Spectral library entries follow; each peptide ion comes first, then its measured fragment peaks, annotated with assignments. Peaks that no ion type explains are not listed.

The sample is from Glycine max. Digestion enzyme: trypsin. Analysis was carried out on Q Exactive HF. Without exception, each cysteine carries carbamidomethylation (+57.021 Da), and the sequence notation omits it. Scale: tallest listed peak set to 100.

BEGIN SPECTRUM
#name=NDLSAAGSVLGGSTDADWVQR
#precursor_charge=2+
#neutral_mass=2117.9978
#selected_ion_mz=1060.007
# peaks
mz 175.119 abund 16 (y1) | mz 201.123 abund 4 (internal LS) | mz 202.082 abund 11 (a2)
mz 230.077 abund 53 (b2) | mz 286.151 abund 8 (y2-NH3) | mz 303.177 abund 15 (y2)
mz 315.168 abund 4 (a3) | mz 325.151 abund 9 (b3-H2O) | mz 326.135 abund 8 (b3-NH3)
mz 343.162 abund 41 (b3) | mz 402.246 abund 15 (y3) | mz 412.182 abund 26 (b4-H2O)
mz 430.195 abund 12 (b4) | mz 483.221 abund 17 (b5-H2O) | mz 501.235 abund 8 (b5)
mz 572.268 abund 14 (b6) | mz 588.326 abund 75 (y4) | mz 612.265 abund 4 (b7-NH3)
mz 698.308 abund 14 (b8-H2O) | mz 699.297 abund 5 (b8-NH3) | mz 703.358 abund 8 (y5)
mz 774.388 abund 46 (y6) | mz 797.386 abund 10 (b9-H2O) | mz 889.414 abund 8 (y7)
mz 990.470 abund 12 (y8) | mz 1077.495 abund 10 (y9) | mz 1134.519 abund 27 (y10)
mz 1191.539 abund 100 (y11) | mz 1286.608 abund 3 (y12-H2O) | mz 1304.624 abund 91 (y12)
mz 1403.702 abund 22 (y13) | mz 1490.713 abund 21 (y14) | mz 1547.748 abund 51 (y15)
mz 1618.794 abund 28 (y16) | mz 1776.847 abund 11 (y18)
END SPECTRUM
Reliability: 99%

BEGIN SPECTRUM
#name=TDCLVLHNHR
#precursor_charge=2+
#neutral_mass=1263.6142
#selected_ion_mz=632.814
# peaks
mz 110.072 abund 11 (imm H) | mz 112.087 abund 4 (imm R-NH3) | mz 133.043 abund 85 (imm C(cam))
mz 158.092 abund 3 (y1-NH3) | mz 175.119 abund 53 (y1) | mz 185.164 abund 3 (internal LV-CO)
mz 189.087 abund 10 (a2) | mz 213.159 abund 6 (internal LV) | mz 217.082 abund 22 (b2)
mz 246.127 abund 29 (internal CL-CO) | mz 251.150 abund 6 (internal LH) | mz 252.108 abund 6 (internal HN)
mz 274.121 abund 24 (internal CL) | mz 276.064 abund 14 (internal DC) | mz 295.151 abund 7 (y2-NH3)
mz 312.177 abund 21 (y2) | mz 338.683 abund 3 (y5++) | mz 349.117 abund 7 (a3)
mz 359.101 abund 6 (b3-H2O) | mz 373.190 abund 13 (internal CLV) | mz 377.112 abund 66 (b3)
mz 388.219 abund 3 (y6++) | mz 389.150 abund 8 (internal DCL) | mz 409.194 abund 11 (y3-NH3)
mz 426.220 abund 36 (y3) | mz 444.761 abund 7 (y7++) | mz 462.199 abund 7 (a4)
mz 472.183 abund 2 (b4-H2O) | mz 488.218 abund 3 (internal DCLV) | mz 490.195 abund 18 (b4)
mz 524.775 abund 13 (y8++) | mz 546.252 abund 9 (y4-NH3) | mz 563.279 abund 70 (y4)
mz 582.287 abund 7 (y9++) | mz 589.264 abund 7 (b5) | mz 659.334 abund 12 (y5-NH3)
mz 676.362 abund 100 (y5) | mz 758.401 abund 6 (y6-NH3) | mz 775.431 abund 68 (y6)
mz 888.518 abund 24 (y7) | mz 1048.544 abund 11 (y8)
END SPECTRUM
Reliability: 99%

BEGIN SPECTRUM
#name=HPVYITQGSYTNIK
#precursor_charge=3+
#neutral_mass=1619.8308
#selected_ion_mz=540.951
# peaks
mz 129.102 abund 37 (y1-H2O) | mz 130.086 abund 25 (y1-NH3) | mz 136.076 abund 99 (imm Y)
mz 147.113 abund 44 (y1) | mz 169.133 abund 15 (internal PV-CO) | mz 197.129 abund 30 (internal PV)
mz 212.103 abund 11 (internal TQ-H2O) | mz 216.098 abund 23 (internal TN) | mz 230.113 abund 12 (internal TQ)
mz 235.119 abund 80 (b2) | mz 260.197 abund 15 (y2) | mz 316.177 abund 76 (b3-H2O)
mz 334.187 abund 32 (b3) | mz 357.215 abund 11 (y3-NH3) | mz 360.193 abund 38 (internal PVY)
mz 374.240 abund 21 (y3) | mz 379.160 abund 9 (internal YTN) | mz 469.253 abund 17 (a4)
mz 475.286 abund 41 (y4) | mz 479.240 abund 22 (b4-H2O) | mz 497.251 abund 100 (b4)
mz 582.344 abund 15 (a5) | mz 592.329 abund 24 (b5-H2O) | mz 610.335 abund 50 (b5)
mz 638.353 abund 28 (y5) | mz 693.378 abund 23 (b6-H2O) | mz 725.385 abund 16 (y6)
mz 764.398 abund 11 (y7-H2O) | mz 782.406 abund 59 (y7) | mz 893.437 abund 23 (y8-NH3)
END SPECTRUM
Reliability: 99%

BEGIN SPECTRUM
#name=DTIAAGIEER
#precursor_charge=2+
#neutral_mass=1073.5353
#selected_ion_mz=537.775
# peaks
mz 84.045 abund 4 (imm E-H2O) | mz 86.097 abund 100 (imm L/I) | mz 88.040 abund 4 (a1)
mz 101.072 abund 2 (internal AG-CO) | mz 102.056 abund 3 (imm E) | mz 112.087 abund 1 (imm R-NH3)
mz 115.087 abund 2 (internal AA-CO) | mz 129.066 abund 2 (internal AG) | mz 143.082 abund 2 (internal AA)
mz 143.118 abund 2 (internal GI-CO) | mz 157.134 abund 9 (internal IA-CO) | mz 158.092 abund 3 (y1-NH3)
mz 171.114 abund 3 (internal GI) | mz 175.119 abund 14 (y1) | mz 185.128 abund 6 (internal IA)
mz 187.144 abund 4 (internal TI-CO) | mz 189.087 abund 13 (a2) | mz 197.129 abund 2 (internal TI-H2O)
mz 199.071 abund 9 (b2-H2O) | mz 215.139 abund 2 (internal TI) | mz 217.082 abund 16 (b2)
mz 287.136 abund 2 (y2-NH3) | mz 304.161 abund 11 (y2) | mz 312.155 abund 20 (b3-H2O)
mz 330.166 abund 8 (b3) | mz 401.204 abund 4 (b4) | mz 433.204 abund 5 (y3)
mz 546.287 abund 2 (y4) | mz 603.309 abund 22 (y5) | mz 674.346 abund 26 (y6)
mz 745.382 abund 37 (y7) | mz 858.466 abund 6 (y8)
END SPECTRUM
Reliability: 99%